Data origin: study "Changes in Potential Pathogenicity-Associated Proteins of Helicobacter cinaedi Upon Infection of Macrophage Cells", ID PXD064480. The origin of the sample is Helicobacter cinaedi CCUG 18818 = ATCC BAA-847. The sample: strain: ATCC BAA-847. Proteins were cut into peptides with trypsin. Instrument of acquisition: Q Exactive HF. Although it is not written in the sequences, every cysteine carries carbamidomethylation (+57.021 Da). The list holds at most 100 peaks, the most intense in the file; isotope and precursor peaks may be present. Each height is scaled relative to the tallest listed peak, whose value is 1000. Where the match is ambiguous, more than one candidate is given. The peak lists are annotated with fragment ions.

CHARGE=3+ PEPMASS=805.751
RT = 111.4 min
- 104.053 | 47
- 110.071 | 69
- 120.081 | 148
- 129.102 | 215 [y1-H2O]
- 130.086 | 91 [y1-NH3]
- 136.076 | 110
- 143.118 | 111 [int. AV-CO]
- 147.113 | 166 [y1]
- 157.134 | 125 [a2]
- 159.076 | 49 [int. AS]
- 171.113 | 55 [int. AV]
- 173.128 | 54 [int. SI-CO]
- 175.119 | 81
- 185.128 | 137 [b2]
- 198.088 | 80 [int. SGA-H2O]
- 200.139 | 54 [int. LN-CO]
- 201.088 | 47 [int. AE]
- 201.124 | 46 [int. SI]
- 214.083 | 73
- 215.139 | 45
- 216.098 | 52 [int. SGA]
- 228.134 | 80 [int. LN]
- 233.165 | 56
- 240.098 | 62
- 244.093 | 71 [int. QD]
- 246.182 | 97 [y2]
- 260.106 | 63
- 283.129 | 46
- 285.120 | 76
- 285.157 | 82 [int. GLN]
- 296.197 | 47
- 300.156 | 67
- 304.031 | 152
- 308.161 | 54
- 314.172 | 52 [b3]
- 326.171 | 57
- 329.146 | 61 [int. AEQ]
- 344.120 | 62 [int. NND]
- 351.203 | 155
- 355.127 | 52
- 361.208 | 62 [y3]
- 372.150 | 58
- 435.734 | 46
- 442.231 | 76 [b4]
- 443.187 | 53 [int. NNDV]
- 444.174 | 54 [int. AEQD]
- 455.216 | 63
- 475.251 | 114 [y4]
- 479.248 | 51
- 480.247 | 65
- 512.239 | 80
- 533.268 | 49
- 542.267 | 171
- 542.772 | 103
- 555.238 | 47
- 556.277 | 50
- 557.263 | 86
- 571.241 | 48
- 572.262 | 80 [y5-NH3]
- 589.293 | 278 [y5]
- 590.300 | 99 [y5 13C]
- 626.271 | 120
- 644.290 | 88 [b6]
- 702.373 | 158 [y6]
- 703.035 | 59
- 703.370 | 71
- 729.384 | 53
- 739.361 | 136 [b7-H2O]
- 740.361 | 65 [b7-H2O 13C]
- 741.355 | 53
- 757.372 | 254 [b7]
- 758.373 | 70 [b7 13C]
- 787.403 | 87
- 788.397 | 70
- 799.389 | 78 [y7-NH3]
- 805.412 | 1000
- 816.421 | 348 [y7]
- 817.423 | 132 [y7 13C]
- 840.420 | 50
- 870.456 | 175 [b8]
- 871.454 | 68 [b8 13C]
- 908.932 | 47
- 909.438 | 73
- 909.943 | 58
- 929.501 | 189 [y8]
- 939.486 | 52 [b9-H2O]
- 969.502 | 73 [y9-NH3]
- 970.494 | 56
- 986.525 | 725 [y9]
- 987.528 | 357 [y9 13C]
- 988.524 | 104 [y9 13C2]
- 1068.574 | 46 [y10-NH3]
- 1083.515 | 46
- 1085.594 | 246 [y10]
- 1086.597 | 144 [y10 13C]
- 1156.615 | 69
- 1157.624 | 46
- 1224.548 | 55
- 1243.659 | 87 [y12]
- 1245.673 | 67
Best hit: IAEQDSILSSGASAVGLNINNDVK (near certain)
Formula: C101H171N29O39
Calculated mass: 2414.2289 Da
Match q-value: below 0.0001
Residues the ladder does not order: I1-A2, D5-S6, S9-A12, S13-A14